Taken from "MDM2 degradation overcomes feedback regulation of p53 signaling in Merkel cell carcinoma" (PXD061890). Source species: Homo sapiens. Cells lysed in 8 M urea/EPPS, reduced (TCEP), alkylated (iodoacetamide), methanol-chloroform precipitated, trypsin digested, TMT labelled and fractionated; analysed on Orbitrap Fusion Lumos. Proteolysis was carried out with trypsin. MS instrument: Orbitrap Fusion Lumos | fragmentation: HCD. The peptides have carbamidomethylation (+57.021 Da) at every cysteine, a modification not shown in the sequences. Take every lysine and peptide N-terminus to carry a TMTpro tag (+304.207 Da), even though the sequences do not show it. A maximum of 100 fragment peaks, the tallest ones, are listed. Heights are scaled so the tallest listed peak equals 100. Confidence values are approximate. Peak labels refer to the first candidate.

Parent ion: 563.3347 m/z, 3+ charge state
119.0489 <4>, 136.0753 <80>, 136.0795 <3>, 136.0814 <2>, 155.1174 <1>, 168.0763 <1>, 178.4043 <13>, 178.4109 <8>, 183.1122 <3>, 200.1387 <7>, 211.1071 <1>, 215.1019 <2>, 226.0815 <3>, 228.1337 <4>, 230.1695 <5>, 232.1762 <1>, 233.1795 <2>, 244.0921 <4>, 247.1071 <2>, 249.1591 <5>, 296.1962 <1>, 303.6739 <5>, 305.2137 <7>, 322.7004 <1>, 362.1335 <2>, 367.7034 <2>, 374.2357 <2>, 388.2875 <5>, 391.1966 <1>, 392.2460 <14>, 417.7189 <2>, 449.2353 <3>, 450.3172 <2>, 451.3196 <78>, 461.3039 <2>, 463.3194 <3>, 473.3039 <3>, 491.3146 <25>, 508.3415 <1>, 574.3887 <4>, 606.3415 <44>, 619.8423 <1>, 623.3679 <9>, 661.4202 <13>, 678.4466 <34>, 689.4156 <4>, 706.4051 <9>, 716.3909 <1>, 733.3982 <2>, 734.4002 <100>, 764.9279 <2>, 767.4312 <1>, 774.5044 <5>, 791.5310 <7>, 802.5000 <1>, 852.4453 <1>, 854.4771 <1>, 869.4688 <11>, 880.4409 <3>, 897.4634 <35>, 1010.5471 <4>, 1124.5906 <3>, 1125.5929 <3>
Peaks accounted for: 451.3196 -> y1 | 678.4466 -> y3 | 791.5310 -> y4 | 392.2460 -> b1 | 491.3146 -> b2 | 606.3415 -> b3 | 734.4002 -> b4 | 897.4634 -> b5 | 1010.5471 -> b6 | 1124.5906 -> b7 | 661.4202 -> y3-NH3 | 774.5044 -> y4-NH3 | 473.3039 -> b2-H2O | 716.3909 -> b4-H2O | 880.4409 -> b5-NH3 | 463.3194 -> a2 | 706.4051 -> a4 | 869.4688 -> a5 | 200.1387 -> int. LN-CO | 215.1019 -> int. VD | 228.1337 -> int. LN | 244.0921 -> int. DQ | 391.1966 -> int. YLN | 136.0753 -> imm Y | 305.2137 -> cleaved tag | 1125.5929 -> b7 isotope
Proposed sequence: SVDQYLNIK
Chance of being right: 99%
Could also be: nothing close
Mods: only the fixed ones | Calculated monoisotopic mass: 1686.9802 Da | Mass error: +1.2 ppm | Intensity explained: 82% | Backbone bonds with an ion: 8 of 8 | Protein match: U6 snRNA-associated Sm-like protein LSm2 (LSM2, Q9Y333) | Observed mass: 1686.982 Da